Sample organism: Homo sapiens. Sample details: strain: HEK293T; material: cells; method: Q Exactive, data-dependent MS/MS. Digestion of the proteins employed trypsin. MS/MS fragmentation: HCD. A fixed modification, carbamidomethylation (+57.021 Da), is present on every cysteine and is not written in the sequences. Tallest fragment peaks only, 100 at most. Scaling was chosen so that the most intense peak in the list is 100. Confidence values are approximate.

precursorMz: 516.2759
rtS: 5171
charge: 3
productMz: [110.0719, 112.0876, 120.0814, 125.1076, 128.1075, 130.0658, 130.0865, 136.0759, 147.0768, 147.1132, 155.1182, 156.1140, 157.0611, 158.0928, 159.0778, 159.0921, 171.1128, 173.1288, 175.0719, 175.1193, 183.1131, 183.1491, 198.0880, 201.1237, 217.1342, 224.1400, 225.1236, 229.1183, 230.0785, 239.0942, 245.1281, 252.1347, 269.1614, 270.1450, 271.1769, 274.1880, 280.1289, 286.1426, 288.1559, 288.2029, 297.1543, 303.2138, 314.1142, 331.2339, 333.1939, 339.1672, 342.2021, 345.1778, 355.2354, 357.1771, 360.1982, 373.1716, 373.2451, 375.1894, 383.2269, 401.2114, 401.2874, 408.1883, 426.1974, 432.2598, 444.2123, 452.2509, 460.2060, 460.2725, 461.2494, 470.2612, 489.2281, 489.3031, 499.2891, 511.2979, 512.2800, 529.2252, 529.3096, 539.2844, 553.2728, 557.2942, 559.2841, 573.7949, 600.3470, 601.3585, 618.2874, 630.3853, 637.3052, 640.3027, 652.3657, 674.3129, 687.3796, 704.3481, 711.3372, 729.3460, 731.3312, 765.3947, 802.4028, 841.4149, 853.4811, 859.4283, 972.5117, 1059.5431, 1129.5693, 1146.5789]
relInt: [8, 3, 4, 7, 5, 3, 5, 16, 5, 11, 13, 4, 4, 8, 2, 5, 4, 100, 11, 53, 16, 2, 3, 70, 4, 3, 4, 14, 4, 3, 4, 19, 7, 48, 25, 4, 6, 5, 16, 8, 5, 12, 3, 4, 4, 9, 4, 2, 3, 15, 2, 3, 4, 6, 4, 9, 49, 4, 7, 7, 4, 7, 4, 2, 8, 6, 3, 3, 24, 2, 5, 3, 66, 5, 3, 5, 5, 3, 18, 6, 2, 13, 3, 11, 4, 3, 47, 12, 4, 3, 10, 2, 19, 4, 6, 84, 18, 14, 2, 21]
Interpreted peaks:
112.09,R-NH3 immonium
130.09,y(1)-NH3
147.08,SS-CO internal
147.11,y(1)
157.06,SS-H2O internal
159.08,SA internal
171.11,LG internal
173.13,a(2)
175.07,SS internal
183.11,b(2)-H2O
201.12,b(2)
270.15,b(3)-H2O
286.14,LGD internal
288.16,b(3)
303.21,y(2)
345.18,SSLG internal
373.17,SLGD internal
375.19,SSLS internal
383.23,b(4)-H2O
432.26,y(3)
470.26,b(5)-H2O
511.30,y(4)-H2O
512.28,y(4)-NH3
529.31,y(4)
557.29,b(6)-H2O
573.79,y(11)^2+
600.35,y(5)
687.38,y(6)
802.40,y(7)
841.41,y(8)-H2O
859.43,y(8)
972.51,y(9)
1059.54,y(10)
1146.58,y(11)
First choice: LSSLSSLGDSAPERK 0.99
Mods: none
Precursor neutral mass: 1545.806 Da